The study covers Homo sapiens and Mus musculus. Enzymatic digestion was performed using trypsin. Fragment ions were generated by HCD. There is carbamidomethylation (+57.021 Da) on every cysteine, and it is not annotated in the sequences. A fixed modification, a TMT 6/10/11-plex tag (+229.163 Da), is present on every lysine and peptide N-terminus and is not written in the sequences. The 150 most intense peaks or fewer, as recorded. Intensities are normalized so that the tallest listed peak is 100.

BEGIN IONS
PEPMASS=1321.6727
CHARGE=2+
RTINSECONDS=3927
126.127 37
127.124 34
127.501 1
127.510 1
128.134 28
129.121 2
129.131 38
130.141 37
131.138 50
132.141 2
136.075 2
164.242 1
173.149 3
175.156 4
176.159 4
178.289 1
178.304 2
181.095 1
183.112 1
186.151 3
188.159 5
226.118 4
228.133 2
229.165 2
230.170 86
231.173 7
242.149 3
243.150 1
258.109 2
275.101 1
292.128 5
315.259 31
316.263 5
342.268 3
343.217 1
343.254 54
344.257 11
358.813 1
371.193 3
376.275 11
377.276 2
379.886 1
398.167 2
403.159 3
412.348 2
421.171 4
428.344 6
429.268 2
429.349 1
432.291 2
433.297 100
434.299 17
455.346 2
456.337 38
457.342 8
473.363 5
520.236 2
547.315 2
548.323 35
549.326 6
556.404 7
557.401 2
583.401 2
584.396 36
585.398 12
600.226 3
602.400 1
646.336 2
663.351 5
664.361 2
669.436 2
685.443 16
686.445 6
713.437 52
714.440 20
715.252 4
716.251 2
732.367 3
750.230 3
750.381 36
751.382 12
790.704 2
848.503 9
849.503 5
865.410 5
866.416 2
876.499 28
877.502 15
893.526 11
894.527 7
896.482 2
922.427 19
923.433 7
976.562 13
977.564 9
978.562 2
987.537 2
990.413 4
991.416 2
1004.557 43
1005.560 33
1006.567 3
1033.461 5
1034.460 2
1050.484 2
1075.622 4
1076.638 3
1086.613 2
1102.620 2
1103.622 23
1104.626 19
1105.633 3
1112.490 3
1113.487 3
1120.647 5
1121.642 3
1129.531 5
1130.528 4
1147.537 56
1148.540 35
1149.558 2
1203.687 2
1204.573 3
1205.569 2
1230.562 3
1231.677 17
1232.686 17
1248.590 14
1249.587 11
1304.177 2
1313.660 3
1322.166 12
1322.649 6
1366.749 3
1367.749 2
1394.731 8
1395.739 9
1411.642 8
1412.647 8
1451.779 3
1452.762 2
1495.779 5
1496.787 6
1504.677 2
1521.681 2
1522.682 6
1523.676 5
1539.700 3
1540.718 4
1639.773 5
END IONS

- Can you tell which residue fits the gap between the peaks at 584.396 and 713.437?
  It works out to 129.041, which fits glutamate (E) (residue mass 129.043).

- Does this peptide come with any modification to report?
  No, there is none to report.

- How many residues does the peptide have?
  Length: 19 residues.

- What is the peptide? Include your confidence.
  {"ILQEYQVQYTPQGDSDDGK": 0.99}

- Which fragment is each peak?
  126.127 (tag reporter); 127.124 (tag reporter); 128.134 (tag reporter); 129.131 (tag reporter); 130.141 (tag reporter); 131.138 (tag reporter); 132.141 (tag reporter M+1); 136.075 (Imm-Y); 226.118 (int. PQ); 228.133 (int. QV); 230.170 (cleaved tag); 231.173 (cleaved tag M+1); 242.149 (int. LQ); 258.109 (int. QE); 292.128 (int. YQ); 315.259 (a1+); 316.263 (a1+ M+1); 343.254 (b1+); 344.257 (b1+ M+1); 371.193 (int. LQE); 376.275 (y1+); 377.276 (y1+ M+1); 398.167 (int. PQGD); 403.159 (int. QEY-H2O); 421.171 (int. QEY); 428.344 (a2+); 429.349 (a2+ M+1); 433.297 (y2+); 434.299 (y2+ M+1); 456.337 (b2+); 457.342 (b2+ M+1); 520.236 (int. EYQV); 548.323 (y3+); 549.326 (y3+ M+1); 556.404 (a3+); 584.396 (b3+); 585.398 (b3+ M+1); 600.226 (int. PQGDSD); 663.351 (y4+); 685.443 (a4+); 686.445 (a4+ M+1); 713.437 (b4+); 714.440 (b4+ M+1); 732.367 (y5-H2O+); 750.381 (y5+); 751.382 (y5+ M+1); 848.503 (a5+); 849.503 (a5+ M+1); 865.410 (y6+); 866.416 (y6+ M+1); 876.499 (b5+); 877.502 (b5+ M+1); 922.427 (y7+); 923.433 (y7+ M+1); 976.562 (a6+); 977.564 (a6+ M+1); 978.562 (a6+ M+2); 987.537 (b6-NH3+); 1004.557 (b6+); 1005.560 (b6+ M+1); 1006.567 (b6+ M+2); 1033.461 (y8-NH3+); 1034.460 (y8-NH3+ M+1); 1050.484 (y8+); 1086.613 (b7-NH3+); 1103.622 (b7+); 1104.626 (b7+ M+1); 1105.633 (b7+ M+2); 1129.531 (y9-H2O+); 1130.528 (y9-H2O+ M+1); 1147.537 (y9+); 1148.540 (y9+ M+1); 1203.687 (a8+); 1230.562 (y10-H2O+); 1231.677 (b8+); 1232.686 (b8+ M+1); 1248.590 (y10+); 1249.587 (y10+ M+1); 1366.749 (a9+); 1367.749 (a9+ M+1); 1394.731 (b9+); 1395.739 (b9+ M+1); 1411.642 (y11+); 1412.647 (y11+ M+1); 1495.779 (b10+); 1496.787 (b10+ M+1); 1521.681 (y12-H2O+); 1522.682 (y12-NH3+); 1523.676 (y12-NH3+ M+1); 1539.700 (y12+)

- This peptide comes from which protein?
  Glutaminase kidney isoform, mitochondrial (Gls, D3Z7P3, Mus musculus), residues 643 to 661.

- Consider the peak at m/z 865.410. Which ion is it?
  It is y6+ at m/z 865.410: the last 6 residues (DSDDGK), charge 1+.